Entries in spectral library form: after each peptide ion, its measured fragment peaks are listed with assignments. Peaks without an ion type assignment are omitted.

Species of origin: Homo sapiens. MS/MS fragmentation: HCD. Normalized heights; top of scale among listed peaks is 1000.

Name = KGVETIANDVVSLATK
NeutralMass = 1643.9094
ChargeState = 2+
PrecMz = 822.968
129.1031 → 692 = y1-H2O
130.0872 → 99 = y1-NH3
147.1136 → 407 = y1
201.1247 → 92 = internal SL
248.1620 → 768 = y2
285.1935 → 285 = b3
286.1409 → 84 = internal GVE
319.1985 → 457 = y3
396.2229 → 90 = b4-H2O
414.2359 → 274 = b4
432.2834 → 202 = y4
497.2758 → 181 = b5-H2O
514.2773 → 113 = b10++
515.2867 → 249 = b5
519.3157 → 531 = y5
598.8193 → 82 = b12-NH3++
607.3214 → 101 = b12++
610.3584 → 214 = b6-H2O
618.3839 → 245 = y6
628.3685 → 643 = b6
654.8658 → 99 = b13-H2O++
699.4057 → 243 = b7
717.4560 → 200 = y7
813.9598 → 611 = prec-H2O++
814.4600 → 876 = prec-NH3++
928.4778 → 443 = b9
946.5198 → 387 = y9
1017.5626 → 1000 = y10
1027.5464 → 454 = b10
1126.6154 → 221 = b11
1130.6531 → 358 = y11
1195.6316 → 232 = b12-H2O
1213.6520 → 288 = b12
1214.6711 → 82 = y12-NH3
1231.6926 → 601 = y12
1326.7329 → 206 = b13
1360.7330 → 232 = y13
1397.7720 → 379 = b14
1498.8213 → 201 = b15
Confidence in the match: 99%

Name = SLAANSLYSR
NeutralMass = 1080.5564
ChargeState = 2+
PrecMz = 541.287
115.0872 → 32 = internal AA-CO
136.0763 → 22 = imm(Y)
143.0819 → 36 = internal AA
173.1291 → 1000 = a2
175.1196 → 52 = y1
185.1288 → 16 = internal LA
186.0878 → 17 = internal AN
201.1241 → 542 = b2
202.0833 → 14 = internal NS
254.1508 → 38 = b3-H2O
257.1252 → 19 = internal AAN
262.1519 → 91 = y2
272.1613 → 312 = b3
315.2018 → 26 = a4
325.1888 → 22 = b4-H2O
343.1988 → 52 = b4
344.1580 → 18 = internal AANS
425.2156 → 204 = y3
439.2308 → 24 = b5-H2O
440.2190 → 22 = b5-NH3
457.2413 → 18 = b5
538.3004 → 130 = y4
625.3326 → 208 = y5
721.3652 → 14 = y6-H2O
722.3521 → 42 = y6-NH3
739.3759 → 362 = y6
793.3945 → 35 = y7-NH3
810.4130 → 318 = y7
863.4426 → 13 = y8-H2O
864.4286 → 58 = y8-NH3
881.4506 → 680 = y8
Confidence in the match: 99%

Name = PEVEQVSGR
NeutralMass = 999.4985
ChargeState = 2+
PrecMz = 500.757
102.0553 → 17 = imm(E)
158.0927 → 21 = y1-NH3
175.1189 → 18 = y1
199.1077 → 503 = a2
201.1236 → 25 = internal EV-CO
227.1026 → 1000 = b2
229.1183 → 19 = internal EV
232.1400 → 29 = y2
319.1722 → 229 = y3
326.1710 → 242 = b3
357.1787 → 29 = internal VEQ
418.2408 → 181 = y4
455.2134 → 81 = b4
491.7510 → 98 = prec-H2O++
529.2745 → 30 = y5-NH3
546.2995 → 237 = y5
583.2738 → 23 = b5
675.3417 → 510 = y6
757.3821 → 31 = y7-NH3
774.4103 → 1000 = y7
885.4424 → 33 = y8-H2O
903.4532 → 427 = y8
Confidence in the match: 99%

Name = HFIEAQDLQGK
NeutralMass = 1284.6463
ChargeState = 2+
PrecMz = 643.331
147.1126 → 243 = y1
201.1233 → 184 = internal DL-CO
204.1342 → 366 = y2
229.1181 → 95 = internal DL
257.1394 → 621 = a2
285.1341 → 1000 = b2
315.1664 → 132 = y3-NH3
332.1928 → 118 = y3
380.2074 → 260 = y7++
398.2183 → 119 = b3
445.2777 → 210 = y4
527.2618 → 94 = b4
560.3006 → 98 = y5
598.2949 → 99 = b5
759.4012 → 211 = y7
841.3831 → 387 = b7
888.4409 → 323 = y8
954.4694 → 165 = b8
1001.5250 → 820 = y9
1148.5952 → 325 = y10
Confidence in the match: 99%